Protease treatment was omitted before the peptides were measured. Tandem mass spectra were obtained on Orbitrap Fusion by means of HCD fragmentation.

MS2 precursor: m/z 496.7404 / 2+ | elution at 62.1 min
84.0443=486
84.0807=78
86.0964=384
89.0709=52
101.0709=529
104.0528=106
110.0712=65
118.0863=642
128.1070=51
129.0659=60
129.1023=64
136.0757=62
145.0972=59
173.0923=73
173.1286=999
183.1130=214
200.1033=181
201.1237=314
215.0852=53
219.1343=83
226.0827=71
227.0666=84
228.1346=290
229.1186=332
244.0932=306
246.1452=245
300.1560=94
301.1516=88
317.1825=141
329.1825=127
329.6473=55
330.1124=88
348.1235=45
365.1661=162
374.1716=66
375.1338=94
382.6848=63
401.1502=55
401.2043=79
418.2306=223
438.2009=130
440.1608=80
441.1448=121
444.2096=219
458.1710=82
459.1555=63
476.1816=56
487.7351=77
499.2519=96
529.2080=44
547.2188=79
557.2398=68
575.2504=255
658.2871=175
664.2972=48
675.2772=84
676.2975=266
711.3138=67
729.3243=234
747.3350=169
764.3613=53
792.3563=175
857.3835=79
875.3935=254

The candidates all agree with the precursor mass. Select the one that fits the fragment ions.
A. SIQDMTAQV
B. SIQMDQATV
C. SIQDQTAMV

Final answer: A, SIQDMTAQV. Counting the matched b and y ions gives 13 for A, 9 for B and 7 for C.

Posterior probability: 99%
Interpreted peaks: 118.09 = y_1 +V; 246.15 = y_2 +Q; 317.18 = y_3 +A; 418.23 = y_4 +T; 664.30 = y_6 +DM; 792.36 = y_7 +Q; 201.12 = b_2 +SI; 329.18 = b_3 +Q; 444.21 = b_4 +D; 575.25 = b_5 +M; 676.30 = b_6 +T; 747.34 = b_7 +A; 875.39 = b_8 +Q; 228.13 = y_2-H2O; 229.12 = y_2-NH3; 300.16 = y_3-NH3; 401.20 = y_4-NH3; 183.11 = b_2-H2O; 557.24 = b_5-H2O; 658.29 = b_6-H2O; 729.32 = b_7-H2O; 857.38 = b_8-H2O; 173.13 = a_2; 487.74 = p-H2O^2; 145.10 = int. TA-CO; 173.09 = int. TA; 200.10 = int. AQ; 244.09 = int. QD; 301.15 = int. TAQ; 330.11 = int. DMT-H2O; 348.12 = int. DMT; 375.13 = int. QDM; 476.18 = int. QDMT; 84.04 = imm(Q-NH3); 86.10 = imm(L/I); 101.07 = imm(Q); 104.05 = imm(M)